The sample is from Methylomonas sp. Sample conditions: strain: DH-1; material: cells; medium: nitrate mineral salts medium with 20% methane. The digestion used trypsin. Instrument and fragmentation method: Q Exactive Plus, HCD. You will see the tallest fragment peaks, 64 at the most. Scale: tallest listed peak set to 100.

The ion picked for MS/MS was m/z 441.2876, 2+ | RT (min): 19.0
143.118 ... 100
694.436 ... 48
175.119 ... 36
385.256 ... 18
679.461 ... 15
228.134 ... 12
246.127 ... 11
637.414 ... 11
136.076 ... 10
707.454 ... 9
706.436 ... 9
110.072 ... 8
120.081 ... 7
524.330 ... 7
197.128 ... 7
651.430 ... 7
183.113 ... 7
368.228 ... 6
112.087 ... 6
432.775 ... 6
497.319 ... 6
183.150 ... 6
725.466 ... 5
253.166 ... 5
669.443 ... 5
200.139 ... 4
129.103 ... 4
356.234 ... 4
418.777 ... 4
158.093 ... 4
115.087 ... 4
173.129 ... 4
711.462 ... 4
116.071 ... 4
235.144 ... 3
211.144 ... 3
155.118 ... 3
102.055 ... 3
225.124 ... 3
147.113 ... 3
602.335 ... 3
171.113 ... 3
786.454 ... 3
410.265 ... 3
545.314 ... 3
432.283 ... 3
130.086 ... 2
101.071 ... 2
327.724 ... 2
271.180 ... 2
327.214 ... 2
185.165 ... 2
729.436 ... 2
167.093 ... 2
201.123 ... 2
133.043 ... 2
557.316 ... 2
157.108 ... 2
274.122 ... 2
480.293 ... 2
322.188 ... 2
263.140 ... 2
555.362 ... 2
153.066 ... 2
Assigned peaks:
175.119 → y1
385.256 → y3
271.180 → y4^2+
327.724 → y5^2+
711.462 → y6
356.234 → y6^2+
171.113 → b1
228.134 → b2
497.319 → b4
707.454 → b6
157.108 → y1-H2O
158.093 → y1-NH3
368.228 → y3-NH3
524.330 → y4-NH3
637.414 → y5-NH3
694.436 → y6-NH3
480.293 → b4-NH3
143.118 → a1
200.139 → a2
679.461 → a6
432.283 → precursor-H2O^2+
432.775 → precursor-NH3^2+
183.150 → int PL-CO
211.144 → int PL
327.214 → int GLR
112.087 → imm(R-NH3)
Possible sequences:
* [Carbamidomethyl]-LGLRPLR (90%)
Modifications: carbamidomethylation on the N-terminus
Molecular formula: C39H72N14O9
Calculated mass: 880.5607 Da
Error: -0.0 ppm
Matched intensity: 68%
Backbone bonds with an ion: 5 of 6